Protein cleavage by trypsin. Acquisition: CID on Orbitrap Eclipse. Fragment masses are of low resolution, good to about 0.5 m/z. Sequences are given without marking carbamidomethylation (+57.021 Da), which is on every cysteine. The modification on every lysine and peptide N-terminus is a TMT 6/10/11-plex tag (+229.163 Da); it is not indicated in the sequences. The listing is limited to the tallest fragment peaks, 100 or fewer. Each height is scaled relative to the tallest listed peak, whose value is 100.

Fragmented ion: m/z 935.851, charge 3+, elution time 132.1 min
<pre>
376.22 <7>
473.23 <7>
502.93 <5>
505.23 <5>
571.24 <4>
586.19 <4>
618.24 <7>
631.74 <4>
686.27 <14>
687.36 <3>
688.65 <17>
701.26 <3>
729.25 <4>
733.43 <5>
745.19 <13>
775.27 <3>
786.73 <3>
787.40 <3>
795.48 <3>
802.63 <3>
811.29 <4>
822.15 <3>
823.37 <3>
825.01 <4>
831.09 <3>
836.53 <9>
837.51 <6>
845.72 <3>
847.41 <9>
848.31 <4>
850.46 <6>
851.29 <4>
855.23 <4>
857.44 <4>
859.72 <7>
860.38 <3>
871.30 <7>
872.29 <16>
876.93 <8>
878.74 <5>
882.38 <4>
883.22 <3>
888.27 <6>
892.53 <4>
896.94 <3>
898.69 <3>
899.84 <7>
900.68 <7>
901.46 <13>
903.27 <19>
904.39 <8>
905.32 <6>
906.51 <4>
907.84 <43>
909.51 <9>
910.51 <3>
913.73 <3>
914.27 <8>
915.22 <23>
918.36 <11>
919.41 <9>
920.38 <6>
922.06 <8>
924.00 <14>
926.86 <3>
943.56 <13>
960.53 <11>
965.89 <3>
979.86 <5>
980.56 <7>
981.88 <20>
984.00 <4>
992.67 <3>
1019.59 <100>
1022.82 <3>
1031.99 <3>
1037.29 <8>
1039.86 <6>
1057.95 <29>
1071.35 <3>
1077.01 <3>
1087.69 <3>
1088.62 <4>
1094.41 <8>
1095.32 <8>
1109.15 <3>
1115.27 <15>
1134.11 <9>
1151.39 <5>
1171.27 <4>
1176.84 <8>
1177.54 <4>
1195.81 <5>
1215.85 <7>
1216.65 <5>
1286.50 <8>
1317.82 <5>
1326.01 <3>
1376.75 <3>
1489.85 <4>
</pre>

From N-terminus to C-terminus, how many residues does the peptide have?
19 residues.

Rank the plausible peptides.
LRYLNDEELITQQLNDLEK
Confidence: almost certain

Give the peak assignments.
688.65 is b9++, 901.46 is y13++, 943.56 is y6-NH3, 745.19 is b10++, 960.53 is y6, 847.41 is y5, 1037.29 is b15++, 376.22 is y1, 618.24 is y3, 1317.82 is y9, 733.43 is y4, 505.23 is y2, 848.31 is y5 iso1, 1088.62 is y7